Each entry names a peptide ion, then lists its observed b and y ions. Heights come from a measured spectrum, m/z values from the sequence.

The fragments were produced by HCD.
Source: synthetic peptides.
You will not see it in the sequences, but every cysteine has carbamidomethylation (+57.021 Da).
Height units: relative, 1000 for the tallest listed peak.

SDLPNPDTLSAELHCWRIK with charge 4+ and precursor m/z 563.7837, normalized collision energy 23
	[650.335, 1000] y(10)²⁺
	[646.328, 892] y(16)³⁺
	[757.401, 573] y(12)²⁺
	[706.877, 482] y(11)²⁺
	[575.963, 431] y(14)³⁺
	[863.441, 311] y(14)²⁺
	[684.023, 282] y(17)³⁺
	[316.150, 259] b(3)
	[606.819, 223] y(9)²⁺
	[527.246, 209] b(5)
	[203.066, 207] b(2)
	[506.779, 117] y(7)²⁺
	[840.373, 98] b(8)
	[433.892, 94] y(10)³⁺
	[147.113, 76] y(1)
	[505.270, 74] y(12)³⁺
	[571.300, 73] y(8)²⁺
	[814.914, 36] y(13)²⁺
	[471.587, 36] y(11)³⁺
	[413.203, 34] b(4)
	[613.977, 28] y(15)³⁺
	[920.462, 28] y(15)²⁺

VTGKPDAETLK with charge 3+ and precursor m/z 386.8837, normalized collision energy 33
	[773.404, 1000] y(7)
	[561.324, 216] y(5)
	[147.113, 199] y(1)
	[387.206, 194] y(7)²⁺
	[361.245, 158] y(3)
	[676.351, 110] y(6)
	[530.288, 91] y(10)²⁺
	[260.197, 75] y(2)
	[451.253, 68] y(8)²⁺
	[201.123, 57] b(2)
	[490.287, 42] y(4)
	[479.764, 31] y(9)²⁺
	[901.499, 14] y(8)
	[242.150, 13] b(5)²⁺
	[958.520, 9] y(9)
	[669.357, 3] b(7)
	[258.145, 3] b(3)
	[386.240, 2] b(4)
	[798.399, 2] b(8)

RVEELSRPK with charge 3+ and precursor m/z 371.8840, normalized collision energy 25
	[514.262, 1000] b(4)
	[487.299, 909] y(4)
	[385.219, 435] b(3)
	[600.383, 232] y(5)
	[300.695, 178] y(5)²⁺
	[256.177, 166] b(2)
	[435.743, 164] b(7)²⁺
	[484.270, 86] b(8)²⁺
	[400.267, 78] y(3)
	[244.166, 60] y(2)
	[244.153, 60] y(4)²⁺
	[729.425, 51] y(6)
	[627.346, 51] b(5)
	[147.113, 50] y(1)
	[429.738, 44] y(7)²⁺
	[365.216, 35] y(6)²⁺
	[479.272, 20] y(8)²⁺
	[858.468, 16] y(7)
	[257.635, 14] b(4)²⁺
	[193.113, 8] b(3)²⁺
	[357.693, 7] b(6)²⁺
	[314.177, 7] b(5)²⁺

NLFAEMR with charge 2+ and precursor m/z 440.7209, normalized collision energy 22
	[653.308, 1000] y(5)
	[506.239, 319] y(4)
	[228.134, 274] b(2)
	[375.203, 101] b(3)
	[435.202, 57] y(3)
	[306.159, 49] y(2)
	[383.699, 39] y(6)²⁺
	[175.119, 29] y(1)
	[327.157, 27] y(5)²⁺
	[766.392, 18] y(6)

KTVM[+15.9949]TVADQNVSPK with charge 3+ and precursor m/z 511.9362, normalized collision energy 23
	[858.432, 1000] y(8)
	[787.394, 438] y(7)
	[577.301, 407] b(5)
	[676.370, 362] b(6)
	[331.198, 361] y(3)
	[544.309, 283] y(5)
	[338.689, 250] b(6)²⁺
	[672.367, 186] y(6)
	[244.166, 182] y(2)
	[747.407, 163] b(7)
	[430.266, 157] y(4)
	[552.771, 151] b(10)²⁺
	[429.719, 144] y(8)²⁺
	[394.201, 107] y(7)²⁺
	[476.254, 106] b(4)
	[289.154, 103] b(5)²⁺
	[602.306, 91] b(11)²⁺
	[862.434, 91] b(8)
	[431.721, 81] b(8)²⁺
	[374.207, 76] b(7)²⁺
	[336.687, 65] y(6)²⁺
	[990.492, 52] b(9)
	[645.822, 48] b(12)²⁺
	[495.750, 46] b(9)²⁺
	[1104.535, 34] b(10)
	[329.218, 34] b(3)
	[479.254, 27] y(9)²⁺
	[147.113, 23] y(1)
	[238.631, 21] b(4)²⁺
	[529.777, 18] y(10)²⁺
	[957.500, 18] y(9)
	[272.658, 16] y(5)²⁺
	[603.295, 15] y(11)²⁺
	[230.150, 10] b(2)
	[1058.548, 6] y(10)
	[652.829, 6] y(12)²⁺

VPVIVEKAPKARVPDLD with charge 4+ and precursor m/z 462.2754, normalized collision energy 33
	[197.128, 1000] b(2)
	[134.045, 936] y(1)
	[775.949, 693] y(14)²⁺
	[583.009, 372] y(16)³⁺
	[719.407, 366] y(13)²⁺
	[1010.563, 257] y(9)
	[825.483, 213] y(15)²⁺
	[533.991, 171] b(15)³⁺
	[505.785, 166] y(9)²⁺
	[409.281, 137] b(4)
	[605.351, 129] y(11)²⁺
	[669.872, 128] y(12)²⁺
	[247.129, 126] y(2)
	[1081.600, 89] y(10)
	[296.197, 75] b(3)
	[785.415, 72] y(7)
	[459.209, 65] y(4)
	[800.483, 38] b(15)²⁺
	[644.909, 31] b(12)²⁺
	[913.510, 28] y(8)
	[430.275, 26] b(12)³⁺
	[714.378, 25] y(6)
	[517.635, 25] y(14)³⁺
	[1209.695, 19] y(11)
	[457.259, 18] y(8)²⁺
	[558.277, 16] y(5)
	[637.392, 15] b(6)
	[508.349, 15] b(5)
	[550.658, 14] y(15)³⁺
	[1338.738, 13] y(12)
	[463.298, 7] b(13)³⁺